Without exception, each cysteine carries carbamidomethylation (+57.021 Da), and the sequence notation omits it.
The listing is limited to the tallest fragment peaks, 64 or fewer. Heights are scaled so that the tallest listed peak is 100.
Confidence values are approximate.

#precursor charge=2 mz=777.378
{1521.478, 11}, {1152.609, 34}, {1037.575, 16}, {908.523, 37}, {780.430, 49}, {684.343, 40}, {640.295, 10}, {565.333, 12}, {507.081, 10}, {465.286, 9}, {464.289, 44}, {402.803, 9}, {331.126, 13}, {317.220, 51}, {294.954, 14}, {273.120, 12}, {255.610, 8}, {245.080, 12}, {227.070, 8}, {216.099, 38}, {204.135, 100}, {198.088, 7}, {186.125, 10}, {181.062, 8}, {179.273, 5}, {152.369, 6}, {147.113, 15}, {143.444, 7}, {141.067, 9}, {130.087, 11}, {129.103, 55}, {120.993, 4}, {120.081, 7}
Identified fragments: 147.113 -> y_1 +K, 204.135 -> y_2 +G, 317.220 -> y_3 +L, 464.289 -> y_4 +F, 565.333 -> y_5 +T, 780.430 -> y_7 +SQ, 908.523 -> y_8 +K, 1037.575 -> y_9 +E, 684.343 -> y_12 2+ +SQD, 129.103 -> y_1-H2O, 130.087 -> y_1-NH3, 186.125 -> y_2-H2O, 198.088 -> int(SQ-H2O), 216.099 -> int(SQ), 227.070 -> int(DE-H2O), 245.080 -> int(DE), 331.126 -> int(DSQ), 120.081 -> immonium F
Peptide: ADSQDEKSQTFLGK (confidence 99%)
PTMs: none | Formula: C65H104N18O26 | Backbone bonds with an ion: 9 of 13 | Order not fixed by the main ion series: A1-D2, S3-D5, S8-Q9

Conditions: The specimen is from Homo sapiens. enzyme=trypsin. Fragmentation was carried out by HCD.